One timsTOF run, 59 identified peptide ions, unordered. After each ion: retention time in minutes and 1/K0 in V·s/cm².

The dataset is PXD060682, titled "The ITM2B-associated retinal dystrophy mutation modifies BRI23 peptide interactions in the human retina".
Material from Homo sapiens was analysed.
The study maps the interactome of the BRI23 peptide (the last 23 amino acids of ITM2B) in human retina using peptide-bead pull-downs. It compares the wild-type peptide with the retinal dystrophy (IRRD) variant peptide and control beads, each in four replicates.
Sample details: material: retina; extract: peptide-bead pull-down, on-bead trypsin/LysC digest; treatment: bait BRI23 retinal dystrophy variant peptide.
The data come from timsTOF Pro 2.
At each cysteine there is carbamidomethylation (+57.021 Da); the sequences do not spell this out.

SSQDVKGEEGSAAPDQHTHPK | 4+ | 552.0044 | 5.6 min | 0.815
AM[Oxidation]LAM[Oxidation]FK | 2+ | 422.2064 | 29.5 min | 0.771
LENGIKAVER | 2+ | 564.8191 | 12.1 min | 0.941
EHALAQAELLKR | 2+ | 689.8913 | 15.5 min | 1.019
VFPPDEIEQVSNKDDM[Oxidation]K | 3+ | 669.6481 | 25.6 min | 0.911
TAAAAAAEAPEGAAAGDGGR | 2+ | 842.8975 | 10.7 min | 1.058
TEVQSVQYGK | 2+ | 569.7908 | 10.0 min | 0.897
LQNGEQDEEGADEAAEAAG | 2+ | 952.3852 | 13.3 min | 1.095
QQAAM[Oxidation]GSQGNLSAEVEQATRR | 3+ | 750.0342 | 21.5 min | 1.018
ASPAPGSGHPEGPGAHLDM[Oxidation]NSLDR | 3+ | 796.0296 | 19.2 min | 0.970
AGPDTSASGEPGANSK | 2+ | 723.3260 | 6.5 min | 0.945
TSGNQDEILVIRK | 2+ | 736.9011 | 19.0 min | 1.017
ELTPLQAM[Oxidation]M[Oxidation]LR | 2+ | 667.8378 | 39.5 min | 0.970
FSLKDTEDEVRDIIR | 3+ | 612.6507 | 36.2 min | 0.886
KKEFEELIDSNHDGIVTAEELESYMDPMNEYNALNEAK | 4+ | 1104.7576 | 41.6 min | 1.025
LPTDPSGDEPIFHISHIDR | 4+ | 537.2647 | 30.5 min | 0.831
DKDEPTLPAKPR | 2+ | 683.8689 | 10.3 min | 0.963
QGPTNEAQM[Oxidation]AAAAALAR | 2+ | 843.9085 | 29.6 min | 1.108
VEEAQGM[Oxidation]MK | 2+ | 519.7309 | 9.9 min | 0.831
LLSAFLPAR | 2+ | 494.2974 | 32.8 min | 0.838
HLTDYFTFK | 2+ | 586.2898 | 29.8 min | 0.913
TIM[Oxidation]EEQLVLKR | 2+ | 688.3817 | 24.1 min | 1.002
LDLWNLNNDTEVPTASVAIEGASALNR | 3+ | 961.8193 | 41.9 min | 1.215
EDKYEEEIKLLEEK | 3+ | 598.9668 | 29.7 min | 0.892
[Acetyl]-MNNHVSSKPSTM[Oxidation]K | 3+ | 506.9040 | 6.9 min | 0.794
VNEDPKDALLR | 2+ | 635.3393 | 16.5 min | 1.006
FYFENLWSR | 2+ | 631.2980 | 39.3 min | 0.955
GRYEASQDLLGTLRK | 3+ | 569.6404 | 22.8 min | 0.894
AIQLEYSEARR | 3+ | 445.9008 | 16.2 min | 0.767
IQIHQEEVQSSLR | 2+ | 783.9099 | 16.1 min | 1.052
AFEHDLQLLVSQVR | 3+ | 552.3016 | 38.1 min | 0.843
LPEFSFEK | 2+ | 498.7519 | 30.1 min | 0.838
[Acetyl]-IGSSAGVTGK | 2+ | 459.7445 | 10.1 min | 0.789
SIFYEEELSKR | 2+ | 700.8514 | 23.1 min | 1.020
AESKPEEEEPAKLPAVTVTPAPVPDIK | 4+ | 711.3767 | 29.5 min | 1.024
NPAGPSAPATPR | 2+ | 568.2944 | 9.6 min | 0.911
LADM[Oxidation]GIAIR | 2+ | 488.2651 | 25.9 min | 0.830
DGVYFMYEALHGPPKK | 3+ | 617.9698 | 33.9 min | 0.878
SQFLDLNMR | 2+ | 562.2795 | 31.0 min | 0.907
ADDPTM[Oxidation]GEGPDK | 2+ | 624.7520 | 8.8 min | 0.890
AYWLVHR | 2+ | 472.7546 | 20.6 min | 0.817
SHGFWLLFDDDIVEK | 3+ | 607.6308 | 41.9 min | 0.822
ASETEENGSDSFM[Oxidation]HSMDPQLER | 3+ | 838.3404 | 26.7 min | 0.945
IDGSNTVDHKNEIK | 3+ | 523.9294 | 6.8 min | 0.816
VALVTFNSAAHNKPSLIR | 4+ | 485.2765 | 25.3 min | 0.839
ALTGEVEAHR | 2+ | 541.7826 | 9.2 min | 0.882
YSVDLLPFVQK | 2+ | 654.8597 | 39.2 min | 0.962
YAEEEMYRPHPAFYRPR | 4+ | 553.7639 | 18.4 min | 0.858
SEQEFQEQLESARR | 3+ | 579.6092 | 19.2 min | 0.842
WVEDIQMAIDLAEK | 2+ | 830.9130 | 42.0 min | 1.105
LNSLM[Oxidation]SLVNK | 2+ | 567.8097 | 32.3 min | 0.892
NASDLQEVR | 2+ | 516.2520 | 10.2 min | 0.851
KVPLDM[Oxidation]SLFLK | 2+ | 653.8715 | 37.3 min | 0.970
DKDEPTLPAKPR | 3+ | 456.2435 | 10.3 min | 0.809
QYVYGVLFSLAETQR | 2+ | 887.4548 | 42.1 min | 1.142
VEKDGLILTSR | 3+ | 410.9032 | 16.5 min | 0.781
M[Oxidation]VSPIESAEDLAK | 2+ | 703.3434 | 31.3 min | 1.022
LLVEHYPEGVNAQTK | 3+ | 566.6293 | 18.0 min | 0.800
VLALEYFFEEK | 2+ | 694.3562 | 42.3 min | 0.990